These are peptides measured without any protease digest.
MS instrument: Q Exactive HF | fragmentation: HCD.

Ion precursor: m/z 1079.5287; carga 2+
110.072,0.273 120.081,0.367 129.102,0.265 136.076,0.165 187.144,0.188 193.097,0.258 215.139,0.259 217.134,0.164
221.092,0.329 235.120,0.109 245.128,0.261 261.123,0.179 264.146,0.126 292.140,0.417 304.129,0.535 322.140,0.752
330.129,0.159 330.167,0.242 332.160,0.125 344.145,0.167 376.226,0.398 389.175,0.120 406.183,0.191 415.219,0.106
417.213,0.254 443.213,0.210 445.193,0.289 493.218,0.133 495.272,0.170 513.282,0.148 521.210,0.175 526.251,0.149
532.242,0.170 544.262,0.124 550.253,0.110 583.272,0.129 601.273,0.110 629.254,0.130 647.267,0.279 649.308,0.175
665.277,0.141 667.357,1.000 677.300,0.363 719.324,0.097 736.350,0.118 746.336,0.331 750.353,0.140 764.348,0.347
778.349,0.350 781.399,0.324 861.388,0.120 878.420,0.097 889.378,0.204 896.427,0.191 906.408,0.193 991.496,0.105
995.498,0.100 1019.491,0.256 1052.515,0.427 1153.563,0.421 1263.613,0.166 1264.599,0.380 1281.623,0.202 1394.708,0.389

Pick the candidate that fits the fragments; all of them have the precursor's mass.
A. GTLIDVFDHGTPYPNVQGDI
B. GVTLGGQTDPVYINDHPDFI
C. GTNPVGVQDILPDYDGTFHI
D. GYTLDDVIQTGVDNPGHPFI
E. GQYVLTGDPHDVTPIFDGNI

GYTLDDVIQTGVDNPGHPFI, listed as D. Ion matches (b and y): 1 for A, 0 for B, 0 for C, 15 for D and 0 for E.

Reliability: secure
Peak labels:
110.072: immonium H
120.081: immonium F
136.076: immonium Y
187.144: int(TL-CO)
193.097: a_2
215.139: int(TL)
217.134: int(PF-CO)
221.092: b_2
235.120: int(HP)
245.128: int(PF)
292.140: int(PGH)
304.129: b_3-H2O
322.140: b_3
330.129: int(DDV)
330.167: int(TLD)
344.145: int(LDD)
376.226: y_3
406.183: int(NPGH)
417.213: b_4-H2O
443.213: int(LDDV)
445.193: int(TLDD)
495.272: y_4-H2O
513.282: y_4
532.242: b_5-H2O
550.253: b_5
647.267: b_6-H2O
665.277: b_6
667.357: y_6
736.350: a_7
746.336: b_7-H2O
764.348: b_7
781.399: y_7
878.420: y_8-H2O
896.427: y_8
995.498: y_9
1052.515: y_10
1153.563: y_11
1263.613: y_12-H2O
1264.599: y_12-NH3
1281.623: y_12
1394.708: y_13